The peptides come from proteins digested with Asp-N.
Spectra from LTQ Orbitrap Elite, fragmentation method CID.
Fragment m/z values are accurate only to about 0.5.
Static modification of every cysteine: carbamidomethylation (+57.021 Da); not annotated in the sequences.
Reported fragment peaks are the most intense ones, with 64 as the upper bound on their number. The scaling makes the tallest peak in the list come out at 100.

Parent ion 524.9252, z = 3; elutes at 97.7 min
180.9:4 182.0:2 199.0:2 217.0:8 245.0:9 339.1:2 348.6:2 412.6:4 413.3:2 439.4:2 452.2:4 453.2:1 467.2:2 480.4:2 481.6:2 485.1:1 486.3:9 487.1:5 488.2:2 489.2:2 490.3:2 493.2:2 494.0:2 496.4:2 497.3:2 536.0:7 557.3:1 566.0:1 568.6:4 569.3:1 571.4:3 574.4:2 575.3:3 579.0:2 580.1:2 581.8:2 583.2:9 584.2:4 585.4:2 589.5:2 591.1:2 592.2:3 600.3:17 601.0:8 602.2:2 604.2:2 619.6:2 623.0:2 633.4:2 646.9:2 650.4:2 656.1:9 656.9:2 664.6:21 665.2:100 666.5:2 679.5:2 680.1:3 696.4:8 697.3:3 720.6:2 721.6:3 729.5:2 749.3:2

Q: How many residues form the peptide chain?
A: Its length is 13 residues.

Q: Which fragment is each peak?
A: y4 at 452.2, y5 +M at 583.2, y6 +I at 696.4, y7^2 +K at 412.6, y8^2 +F at 486.3, y10^2 +EV at 600.3, y11^2 +E at 665.2, y12^2 +E at 729.5, b2 +DE at 245.0, a2 at 217.0, y11-18^2 or y11-17^2 at 656.1, y4+i at 453.2, y6+i at 697.3

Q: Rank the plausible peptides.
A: DEEEVFKIMKAAY [98%]

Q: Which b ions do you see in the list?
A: b2.